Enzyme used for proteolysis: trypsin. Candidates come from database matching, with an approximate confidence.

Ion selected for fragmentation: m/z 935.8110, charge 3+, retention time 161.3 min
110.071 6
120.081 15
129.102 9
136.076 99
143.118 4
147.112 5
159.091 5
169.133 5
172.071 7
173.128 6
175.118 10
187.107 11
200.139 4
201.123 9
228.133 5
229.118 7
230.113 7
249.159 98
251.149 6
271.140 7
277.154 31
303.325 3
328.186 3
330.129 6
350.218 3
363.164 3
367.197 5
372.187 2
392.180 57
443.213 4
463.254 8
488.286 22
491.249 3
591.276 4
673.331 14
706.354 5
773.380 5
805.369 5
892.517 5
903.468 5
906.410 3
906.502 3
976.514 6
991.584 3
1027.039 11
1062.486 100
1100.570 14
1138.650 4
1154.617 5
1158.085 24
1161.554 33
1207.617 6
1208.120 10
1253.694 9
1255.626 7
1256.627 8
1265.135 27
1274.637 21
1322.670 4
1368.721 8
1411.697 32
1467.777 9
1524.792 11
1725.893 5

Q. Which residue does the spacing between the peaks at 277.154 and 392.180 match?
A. The difference is 115.026, which corresponds to aspartate (D), residue mass 115.027.

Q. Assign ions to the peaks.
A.
y(1) +R	175.118
y(5)	673.331
y(8) +PYE	1062.486
y(9) +V	1161.554
y(10) +L	1274.637
y(11) +H	1411.697
y(11)^2	706.354
y(12) +L	1524.792
y(16)^2	976.514
y(17)^2 +T	1027.039
y(18)^2 +F	1100.570
y(19)^2 +D	1158.085
y(20)^2 +V	1207.617
y(21)^2 +D	1265.135
b(2) +YL	277.154
b(3) +D	392.180
b(4) +V	491.249
y(10)-H2O	1256.627
a(2)	249.159
a(4)	463.254
internal LS-CO	173.128
internal NL-CO	200.139
internal LS	201.123
internal NL	228.133
internal LD	229.118
internal LH	251.149
internal LDV	328.186
internal DVD	330.129
internal HLV	350.218
internal FTN	363.164
internal LDVD	443.213
imm H	110.071
imm F	120.081
imm Y	136.076
y(20)^2 iso1	1208.120

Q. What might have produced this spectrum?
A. YLDVDFTNLSLLHLVPYESFYTR
ID confidence: almost certain